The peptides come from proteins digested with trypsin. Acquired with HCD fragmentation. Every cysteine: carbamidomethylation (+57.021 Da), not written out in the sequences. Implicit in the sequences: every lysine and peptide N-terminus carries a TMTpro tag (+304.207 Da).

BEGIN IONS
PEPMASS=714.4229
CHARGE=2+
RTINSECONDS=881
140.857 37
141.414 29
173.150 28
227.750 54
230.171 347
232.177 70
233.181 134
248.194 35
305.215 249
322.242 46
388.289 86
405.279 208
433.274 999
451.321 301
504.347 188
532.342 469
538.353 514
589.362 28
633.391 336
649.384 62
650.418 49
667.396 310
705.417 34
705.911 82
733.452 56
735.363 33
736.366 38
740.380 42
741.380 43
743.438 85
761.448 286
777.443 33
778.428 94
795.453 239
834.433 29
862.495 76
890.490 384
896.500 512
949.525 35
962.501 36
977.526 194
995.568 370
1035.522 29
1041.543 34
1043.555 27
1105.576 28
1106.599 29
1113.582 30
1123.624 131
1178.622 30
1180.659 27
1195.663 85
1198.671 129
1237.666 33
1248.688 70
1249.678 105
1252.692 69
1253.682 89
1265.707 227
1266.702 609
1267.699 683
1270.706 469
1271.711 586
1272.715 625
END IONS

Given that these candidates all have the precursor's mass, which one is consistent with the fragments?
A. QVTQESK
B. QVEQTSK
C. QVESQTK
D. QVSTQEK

A, i.e. QVTQESK.

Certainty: confident
Annotation: 305.215 (whole tag), 405.279 (a1), 433.274 (b1), 451.321 (y1), 504.347 (a2), 532.342 (b2), 538.353 (y2), 633.391 (b3), 649.384 (y3-H2O), 667.396 (y3), 705.417 (precursor-H2O^2), 705.911 (precursor-NH3^2), 733.452 (a4), 743.438 (b4-H2O), 761.448 (b4), 777.443 (y4-H2O), 778.428 (y4-NH3), 795.453 (y4), 862.495 (a5), 890.490 (b5), 896.500 (y5), 949.525 (a6), 977.526 (b6), 995.568 (y6)